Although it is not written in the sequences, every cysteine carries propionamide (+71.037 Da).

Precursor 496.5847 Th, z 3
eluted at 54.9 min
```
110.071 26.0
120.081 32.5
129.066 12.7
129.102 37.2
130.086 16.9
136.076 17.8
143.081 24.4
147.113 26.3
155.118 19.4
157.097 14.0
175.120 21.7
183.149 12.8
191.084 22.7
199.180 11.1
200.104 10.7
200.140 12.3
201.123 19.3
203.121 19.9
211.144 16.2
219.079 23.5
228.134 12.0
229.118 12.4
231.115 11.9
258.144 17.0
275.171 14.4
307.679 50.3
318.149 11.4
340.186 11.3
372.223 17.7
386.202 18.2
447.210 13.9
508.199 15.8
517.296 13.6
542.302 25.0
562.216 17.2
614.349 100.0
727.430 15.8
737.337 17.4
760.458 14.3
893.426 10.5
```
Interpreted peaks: 147.113 [y1] | 275.171 [y2] | 517.296 [y4] | 614.349 [y5] | 307.679 [y5^2] | 727.430 [y6] | 219.079 [b2] | 318.149 [b3] | 562.216 [b5] | 129.102 [y1-18] | 130.086 [y1-17] | 258.144 [y2-17] | 386.202 [y3-18] | 191.084 [a2] | 183.149 [int(LP-28)] | 200.104 [int(AQ)] | 201.123 [int(VE-28)] | 203.121 [int(MV-28)] | 211.144 [int(LP)] | 229.118 [int(VE)] | 231.115 [int(MV)] | 340.186 [int(PLE)]
Proposed peptide: SMVEDAQLPLEQK (99%)
Elemental formula: C63H106N16O23S; Mass error: -1.0 ppm; Cleavages seen: 8 of 12; Neutral mass: 1486.732 Da; Residues the ladder does not order: S1-M2, E4-D5, A6-Q7, L10-E11

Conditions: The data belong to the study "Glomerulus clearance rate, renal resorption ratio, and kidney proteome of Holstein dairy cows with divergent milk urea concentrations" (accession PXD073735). This one is from Bos taurus. Sample conditions: strain: German Holstein; material: kidney cortex and medulla; medium: total mixed ration, 15% crude protein. Digestion enzyme: trypsin. Acquired on Q Exactive HF.